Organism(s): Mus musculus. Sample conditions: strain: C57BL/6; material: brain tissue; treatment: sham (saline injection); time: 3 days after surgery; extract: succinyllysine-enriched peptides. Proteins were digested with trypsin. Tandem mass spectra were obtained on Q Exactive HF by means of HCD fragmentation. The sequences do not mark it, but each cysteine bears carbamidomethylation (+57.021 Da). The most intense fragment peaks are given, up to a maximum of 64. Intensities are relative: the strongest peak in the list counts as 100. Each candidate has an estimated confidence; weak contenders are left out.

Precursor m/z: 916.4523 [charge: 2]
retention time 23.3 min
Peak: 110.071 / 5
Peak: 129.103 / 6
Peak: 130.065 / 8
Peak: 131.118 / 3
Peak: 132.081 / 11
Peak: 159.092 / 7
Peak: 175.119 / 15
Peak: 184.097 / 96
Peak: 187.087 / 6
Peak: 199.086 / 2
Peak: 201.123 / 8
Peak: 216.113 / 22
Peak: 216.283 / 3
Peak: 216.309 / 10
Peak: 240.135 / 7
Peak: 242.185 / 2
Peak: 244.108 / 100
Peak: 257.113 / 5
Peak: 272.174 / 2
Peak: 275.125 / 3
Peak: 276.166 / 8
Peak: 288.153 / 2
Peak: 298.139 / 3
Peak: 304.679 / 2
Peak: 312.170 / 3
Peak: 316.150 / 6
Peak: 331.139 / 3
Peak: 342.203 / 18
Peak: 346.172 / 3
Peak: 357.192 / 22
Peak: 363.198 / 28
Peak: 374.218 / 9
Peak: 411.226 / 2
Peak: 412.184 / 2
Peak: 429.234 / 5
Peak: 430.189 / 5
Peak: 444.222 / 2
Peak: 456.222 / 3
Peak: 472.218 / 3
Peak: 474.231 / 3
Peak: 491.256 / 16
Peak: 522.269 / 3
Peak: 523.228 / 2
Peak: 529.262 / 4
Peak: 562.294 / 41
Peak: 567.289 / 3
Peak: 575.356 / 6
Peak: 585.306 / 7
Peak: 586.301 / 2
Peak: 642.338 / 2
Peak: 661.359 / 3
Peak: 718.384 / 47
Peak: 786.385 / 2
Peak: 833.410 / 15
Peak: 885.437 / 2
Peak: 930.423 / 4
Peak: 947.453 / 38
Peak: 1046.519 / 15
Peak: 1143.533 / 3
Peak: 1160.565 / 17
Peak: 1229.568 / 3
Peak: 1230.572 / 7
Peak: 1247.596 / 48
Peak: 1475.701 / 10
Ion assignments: {"y1 +R": 175.12, "y2 +T": 276.17, "y3 +S": 363.20, "y4 +Q": 491.26, "y5 +A": 562.29, "y6 +V": 661.36, "y7 +G": 718.38, "y8 +D": 833.41, "y9 +N": 947.45, "y9²⁺": 474.23, "y10 +V": 1046.52, "y11 +N": 1160.57, "y12 +S": 1247.60, "y13 +K[Succinyl]": 1475.70, "b2 +GW": 244.11, "b3 +L": 357.19, "b4 +K[Succinyl]": 585.31, "b7 +SNV": 885.44, "y3-NH3": 346.17, "y9-NH3": 930.42, "y11-NH3": 1143.53, "y12-NH3": 1230.57, "b4-H2O": 567.29, "a2": 216.11, "internal K[Succinyl]S-CO": 288.15, "internal K[Succinyl]S-H2O": 298.14, "internal K[Succinyl]S": 316.15, "internal LK[Succinyl]": 342.20, "internal LK[Succinyl]S-H2O": 411.23, "internal K[Succinyl]SN-H2O": 412.18, "internal LK[Succinyl]S": 429.23, "internal K[Succinyl]SN": 430.19, "internal K[Succinyl]SNV": 529.26, "Imm-W": 159.09}
Top hit: GWLK[Succinyl]SNVNDGVAQSTR
Chance of being right: 99%
Next best: n/a
Chemical formula: C77H122N24O28
Theoretical neutral mass: 1830.8860 Da
Mass error: +2.2 ppm
Matched intensity: 70%
Backbone bonds with an ion: 14 of 15
Species: Mus musculus
Precursor neutral mass: 1830.890 Da
Order taken from the database: G1-W2